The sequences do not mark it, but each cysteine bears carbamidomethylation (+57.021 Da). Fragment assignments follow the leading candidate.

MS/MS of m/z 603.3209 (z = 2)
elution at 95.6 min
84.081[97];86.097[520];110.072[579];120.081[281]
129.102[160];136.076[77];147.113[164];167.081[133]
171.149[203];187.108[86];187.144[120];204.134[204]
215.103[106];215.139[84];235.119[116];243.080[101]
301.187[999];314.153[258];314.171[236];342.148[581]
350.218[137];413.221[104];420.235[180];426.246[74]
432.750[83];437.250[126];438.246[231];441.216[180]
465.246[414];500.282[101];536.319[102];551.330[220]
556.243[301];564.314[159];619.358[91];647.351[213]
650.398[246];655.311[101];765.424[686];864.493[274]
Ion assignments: y1 at 147.113; y2 at 204.134; y3 at 301.187; y4 at 438.246; y5 at 551.330; y6 at 650.398; y7 at 765.424; y8 at 864.493; y8^2 at 432.750; b2 at 243.080; b3 at 342.148; b4 at 441.216; b5 at 556.243; b6 at 655.311; y1-18 at 129.102; y2-17 at 187.108; y4-18 at 420.235; a3 at 314.153; a4 at 413.221; int VD at 215.103; int HP at 235.119; int VVD at 314.171; int VLH at 350.218; int DVLH at 465.246; immonium K-17 at 84.081; immonium L/I at 86.097; immonium H at 110.072
Best match: [-17.0265]-QMVVDVLHPGK (confidence 0.99)
Modified residues: cyclisation to pyroglutamate on the N-terminus | Calculated monoisotopic mass: 1204.6274 Da | Mass error: -0.2 ppm | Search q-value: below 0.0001 | Protein match: 40S ribosomal protein S24 (rps24, A0A8P4FWW1) | Neutral mass: 1204.627 Da | Order not shown by the fragments: Q1-M2

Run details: Organism(s): Dicentrarchus labrax. Conditions of this sample: material: liver; time: 85 days of feeding. Enzymatic digestion was performed using trypsin. Acquisition was done on Q Exactive.